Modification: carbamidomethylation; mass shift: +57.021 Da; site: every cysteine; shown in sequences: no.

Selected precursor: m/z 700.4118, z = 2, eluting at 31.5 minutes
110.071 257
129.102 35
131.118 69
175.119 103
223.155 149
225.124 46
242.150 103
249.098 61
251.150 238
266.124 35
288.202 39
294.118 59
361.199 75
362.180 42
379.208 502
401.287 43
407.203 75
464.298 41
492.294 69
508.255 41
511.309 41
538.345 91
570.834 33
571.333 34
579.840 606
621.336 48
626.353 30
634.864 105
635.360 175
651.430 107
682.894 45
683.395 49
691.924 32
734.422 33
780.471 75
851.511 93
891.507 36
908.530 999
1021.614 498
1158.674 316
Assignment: IQHLGAEIHLIR, 0.99
Theoretical neutral mass: 1398.8096 Da | Precursor mass error: -0.4 ppm | Share of listed intensity explained: 90% | Bonds covered: 10 of 11 | Measured neutral mass: 1398.809 Da
Peak assignments: {"175.119": "y1", "288.202": "y2", "401.287": "y3", "538.345": "y4", "651.430": "y5", "780.471": "y6", "851.511": "y7", "908.530": "y8", "1021.614": "y9", "511.309": "y9 2+", "1158.674": "y10", "579.840": "y10 2+", "242.150": "b2", "379.208": "b3", "492.294": "b4", "891.507": "y8-NH3", "570.834": "y10-H2O 2+", "634.864": "y11-H2O 2+", "635.360": "y11-NH3 2+", "225.124": "b2-NH3", "361.199": "b3-H2O", "362.180": "b3-NH3", "464.298": "a4", "223.155": "internal HL-CO", "251.150": "internal HL", "266.124": "internal QH", "110.071": "imm(H)", "571.333": "y10-H2O 2+ isotope"}

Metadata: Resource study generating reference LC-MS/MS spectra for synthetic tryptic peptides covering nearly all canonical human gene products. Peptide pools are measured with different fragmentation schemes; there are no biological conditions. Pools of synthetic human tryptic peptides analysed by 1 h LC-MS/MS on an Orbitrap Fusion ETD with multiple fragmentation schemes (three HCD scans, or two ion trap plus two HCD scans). Recorded for this sample: run type: standard. Fragmentation was carried out by HCD. Origin: chemical peptide synthesis.